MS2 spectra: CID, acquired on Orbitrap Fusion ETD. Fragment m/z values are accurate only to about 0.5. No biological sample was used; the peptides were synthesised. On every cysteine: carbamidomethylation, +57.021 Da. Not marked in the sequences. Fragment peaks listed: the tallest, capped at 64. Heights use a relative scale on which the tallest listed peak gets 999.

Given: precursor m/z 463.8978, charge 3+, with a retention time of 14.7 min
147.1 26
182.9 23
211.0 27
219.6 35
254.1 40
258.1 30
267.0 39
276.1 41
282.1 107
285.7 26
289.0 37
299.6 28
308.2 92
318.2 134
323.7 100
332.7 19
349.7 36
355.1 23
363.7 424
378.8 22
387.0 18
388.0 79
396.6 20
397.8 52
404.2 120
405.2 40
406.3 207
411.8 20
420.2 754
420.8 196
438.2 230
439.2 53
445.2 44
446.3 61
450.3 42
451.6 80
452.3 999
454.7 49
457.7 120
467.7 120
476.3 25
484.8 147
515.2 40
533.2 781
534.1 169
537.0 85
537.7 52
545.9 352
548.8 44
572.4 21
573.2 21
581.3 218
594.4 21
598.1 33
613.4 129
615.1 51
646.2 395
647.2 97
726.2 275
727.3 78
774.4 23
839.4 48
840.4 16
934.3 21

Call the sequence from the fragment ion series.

For the precursor at m/z 463.8978 in charge state 3+, the neutral mass is 1388.672 Da.

For the y series, read from the C-terminus and start from water plus a proton (19.018):
y1 147.1: +128.1 = K/Q
y2 276.1: +129.0 = E
y3 404.2: +128.1 = K/Q
y4 533.2: +129.0 = E
y5 646.2: +113.0 = L/I
y6 774.4: +128.2 = K/Q
y7 934.3: +159.9 = C(+57.02)
Beyond the last y ion, up to the whole peptide (MH+): 455.4 = a gap, not read here

Together the steps give {455.4}C(K/Q)LE(K/Q)E(K/Q), with each open stretch written as its mass. L stands for leucine or isoleucine, which have the same mass.

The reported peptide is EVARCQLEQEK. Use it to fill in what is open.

455.4 = EVAR (calculated 455.249)
The whole peptide comes to 1388.672 Da, against 1388.672 measured.

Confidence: 0.99
Ions assigned: y1 147.1, b2-18 211.0, y2 276.1, b3-18 282.1, y5^2+ 323.7, b6-18^2+ 363.7, y3 404.2, y3 M+1 405.2, b7-18^2+ 420.2, b4-18 438.2, y7^2+ 467.7, b8-18^2+ 484.8, y4-18 515.2, y4 533.2, y4 M+1 534.1, y8^2+ 545.9, y9^2+ 581.3, b10-18^2+ 613.4, y5 646.2, y5 M+1 647.2, b6-18 726.2, y6 774.4, b7-18 839.4, y7 934.3